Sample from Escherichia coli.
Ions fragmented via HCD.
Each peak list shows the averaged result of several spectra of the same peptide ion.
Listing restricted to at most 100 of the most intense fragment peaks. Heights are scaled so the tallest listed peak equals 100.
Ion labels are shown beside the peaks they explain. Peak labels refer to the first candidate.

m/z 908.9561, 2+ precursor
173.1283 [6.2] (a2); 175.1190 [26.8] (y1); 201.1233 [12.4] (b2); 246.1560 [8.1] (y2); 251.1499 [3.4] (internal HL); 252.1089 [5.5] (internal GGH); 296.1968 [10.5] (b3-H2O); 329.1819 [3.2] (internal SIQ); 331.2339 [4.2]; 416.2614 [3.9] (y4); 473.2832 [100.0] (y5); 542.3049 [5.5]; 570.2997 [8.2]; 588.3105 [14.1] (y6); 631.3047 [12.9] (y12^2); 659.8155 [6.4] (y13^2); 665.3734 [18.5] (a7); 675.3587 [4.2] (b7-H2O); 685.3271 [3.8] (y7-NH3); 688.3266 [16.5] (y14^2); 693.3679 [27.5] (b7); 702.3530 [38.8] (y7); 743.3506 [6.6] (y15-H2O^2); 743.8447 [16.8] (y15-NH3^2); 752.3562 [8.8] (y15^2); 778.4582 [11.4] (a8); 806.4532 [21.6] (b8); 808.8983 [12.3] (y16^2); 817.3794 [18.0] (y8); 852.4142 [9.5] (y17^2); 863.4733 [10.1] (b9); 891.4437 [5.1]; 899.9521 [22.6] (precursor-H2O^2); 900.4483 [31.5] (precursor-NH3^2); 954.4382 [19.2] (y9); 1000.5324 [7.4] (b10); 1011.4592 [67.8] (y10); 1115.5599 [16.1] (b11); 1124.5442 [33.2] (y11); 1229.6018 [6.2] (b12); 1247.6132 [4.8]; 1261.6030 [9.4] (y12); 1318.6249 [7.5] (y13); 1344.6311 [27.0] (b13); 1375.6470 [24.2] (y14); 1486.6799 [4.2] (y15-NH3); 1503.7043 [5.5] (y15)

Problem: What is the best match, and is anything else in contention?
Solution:
- LSIQGGHLGHDNN[Deamidated]GGIAR, 99%

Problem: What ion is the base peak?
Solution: m/z 473.2832 = y5; the last 5 residues (GGIAR), charge 1+.

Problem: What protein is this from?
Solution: Antigen 43 (flu, P39180), residues 746 to 763.

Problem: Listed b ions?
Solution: b2, b7, b8, b9, b10, b11, b12 and b13.

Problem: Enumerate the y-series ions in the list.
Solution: y1, y2, y4, y5, y6, y7, y8, y9, y10, y11, y12, y13, y14, y15, y16 and y17.